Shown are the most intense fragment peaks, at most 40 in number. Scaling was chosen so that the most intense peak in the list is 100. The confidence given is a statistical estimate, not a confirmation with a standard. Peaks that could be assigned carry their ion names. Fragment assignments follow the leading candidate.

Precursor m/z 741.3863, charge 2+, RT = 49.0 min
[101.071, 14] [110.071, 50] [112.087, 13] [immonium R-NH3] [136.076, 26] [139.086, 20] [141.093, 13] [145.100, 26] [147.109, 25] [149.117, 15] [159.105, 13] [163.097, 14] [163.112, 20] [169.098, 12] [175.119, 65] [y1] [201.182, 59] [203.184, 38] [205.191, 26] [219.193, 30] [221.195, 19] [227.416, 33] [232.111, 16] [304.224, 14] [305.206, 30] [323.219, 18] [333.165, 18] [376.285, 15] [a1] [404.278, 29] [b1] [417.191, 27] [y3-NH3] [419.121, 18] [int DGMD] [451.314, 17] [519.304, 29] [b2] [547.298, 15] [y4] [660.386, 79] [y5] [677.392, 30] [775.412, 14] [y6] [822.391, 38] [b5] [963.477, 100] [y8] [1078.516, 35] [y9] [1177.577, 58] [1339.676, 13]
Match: [+304.2054]-VDGMDILC[+57.0215]VR
Confidence: 0.99
Elemental formula: C55[13C]7H108N17[15N]O19S2
Calculated monoisotopic mass: 1480.7685 Da
Share of listed intensity explained: 42%
Bonds covered: 6 of 9
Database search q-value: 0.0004
Neutral mass: 1480.758 Da
Stretches of unproven order: G3-M4, L7-V9

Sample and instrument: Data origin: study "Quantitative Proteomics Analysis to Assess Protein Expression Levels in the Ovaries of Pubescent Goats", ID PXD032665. This one is from Capra hircus. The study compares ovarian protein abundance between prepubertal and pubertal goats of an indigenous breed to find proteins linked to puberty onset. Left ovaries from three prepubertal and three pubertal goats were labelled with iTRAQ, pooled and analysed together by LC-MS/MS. Conditions of this sample: strain: Anhui white goat; material: ovary; itraq mix: prepubertal and pubertal ovaries. Proteins were proteolysed with trypsin. The data come from Q Exactive HF.